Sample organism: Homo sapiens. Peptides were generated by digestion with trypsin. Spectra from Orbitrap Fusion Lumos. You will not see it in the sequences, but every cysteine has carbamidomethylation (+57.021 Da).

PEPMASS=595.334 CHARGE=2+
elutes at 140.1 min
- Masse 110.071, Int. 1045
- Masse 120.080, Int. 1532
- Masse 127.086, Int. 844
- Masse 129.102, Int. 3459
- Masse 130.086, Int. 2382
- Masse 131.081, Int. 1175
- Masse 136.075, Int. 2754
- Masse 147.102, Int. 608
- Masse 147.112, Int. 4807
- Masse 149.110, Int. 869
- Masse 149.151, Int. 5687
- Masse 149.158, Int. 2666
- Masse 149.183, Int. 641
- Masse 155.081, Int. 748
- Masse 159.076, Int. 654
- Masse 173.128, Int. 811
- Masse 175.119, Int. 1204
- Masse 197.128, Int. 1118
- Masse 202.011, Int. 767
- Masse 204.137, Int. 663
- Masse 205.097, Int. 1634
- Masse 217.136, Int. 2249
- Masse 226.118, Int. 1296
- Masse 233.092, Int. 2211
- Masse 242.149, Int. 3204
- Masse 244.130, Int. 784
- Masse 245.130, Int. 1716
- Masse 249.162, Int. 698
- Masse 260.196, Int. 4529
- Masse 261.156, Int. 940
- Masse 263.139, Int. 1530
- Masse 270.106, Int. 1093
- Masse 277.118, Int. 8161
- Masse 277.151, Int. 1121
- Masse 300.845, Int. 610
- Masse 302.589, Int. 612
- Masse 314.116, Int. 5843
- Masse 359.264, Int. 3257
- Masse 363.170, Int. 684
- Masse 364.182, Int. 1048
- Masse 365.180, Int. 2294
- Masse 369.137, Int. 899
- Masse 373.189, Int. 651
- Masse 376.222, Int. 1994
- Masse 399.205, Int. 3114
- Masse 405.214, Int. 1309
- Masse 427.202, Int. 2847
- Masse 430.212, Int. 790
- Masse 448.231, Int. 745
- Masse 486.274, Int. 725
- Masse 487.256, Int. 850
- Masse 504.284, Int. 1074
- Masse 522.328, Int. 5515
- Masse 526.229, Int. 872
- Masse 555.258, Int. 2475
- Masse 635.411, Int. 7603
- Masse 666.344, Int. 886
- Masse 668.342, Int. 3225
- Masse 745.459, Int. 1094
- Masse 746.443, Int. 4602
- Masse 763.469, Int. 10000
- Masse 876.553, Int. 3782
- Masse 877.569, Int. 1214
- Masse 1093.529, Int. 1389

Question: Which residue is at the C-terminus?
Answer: Lysine (K)

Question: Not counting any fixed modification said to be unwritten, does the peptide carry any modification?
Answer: Yes, namely cyclisation to pyroglutamate on the N-terminus.

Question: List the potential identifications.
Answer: [Gln->pyro-Glu]-QAMLQLYVLK
Reliability: 99%

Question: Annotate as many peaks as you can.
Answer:
ion	m/z
y1	147.112
y2	260.196
y3	359.264
y4	522.328
y5	635.411
y6	763.469
y7	876.553
b3	314.116
b4	427.202
b5	555.258
b6	668.342
y1-18	129.102
y1-17	130.086
y6-17	746.443
a2	155.081
a4	399.205
internal ML-28	217.136
internal LQ	242.149
internal ML	245.130
internal YV	263.139
internal MLQ	373.189
internal LYV	376.222
internal QLY	405.214
internal MLQL	486.274
internal QLYV	504.284
immonium Y	136.075